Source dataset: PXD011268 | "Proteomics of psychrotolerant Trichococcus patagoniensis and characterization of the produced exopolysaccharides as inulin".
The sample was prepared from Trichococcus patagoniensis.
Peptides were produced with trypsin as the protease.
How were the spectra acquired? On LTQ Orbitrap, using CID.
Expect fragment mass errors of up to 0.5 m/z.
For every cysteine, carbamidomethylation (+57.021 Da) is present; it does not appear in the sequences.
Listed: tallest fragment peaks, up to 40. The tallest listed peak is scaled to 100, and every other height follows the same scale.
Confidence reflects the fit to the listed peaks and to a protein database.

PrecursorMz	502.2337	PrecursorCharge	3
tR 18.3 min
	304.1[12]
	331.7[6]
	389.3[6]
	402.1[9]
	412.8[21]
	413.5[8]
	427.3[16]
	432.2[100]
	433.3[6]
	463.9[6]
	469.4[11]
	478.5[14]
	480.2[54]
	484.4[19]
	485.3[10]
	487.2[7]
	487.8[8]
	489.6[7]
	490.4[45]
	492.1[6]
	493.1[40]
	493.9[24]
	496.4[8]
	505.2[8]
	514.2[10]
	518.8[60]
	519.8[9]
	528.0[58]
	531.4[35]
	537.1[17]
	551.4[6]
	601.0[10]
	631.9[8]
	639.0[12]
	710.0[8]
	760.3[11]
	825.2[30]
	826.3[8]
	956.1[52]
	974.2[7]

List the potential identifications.
ELYHNADMVQER
Chance of being right: 99%

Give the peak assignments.
304.1 -> y2, 331.7 -> y5^2+, 389.3 -> y6^2+, 432.2 -> y3, 433.3 -> y3 13C, 487.8 -> b8^2+, 496.4 -> precursor-18^3+, 514.2 -> y4-17, 531.4 -> y4, 537.1 -> b9^2+, 631.9 -> y10^2+, 760.3 -> y6-17, 974.2 -> b8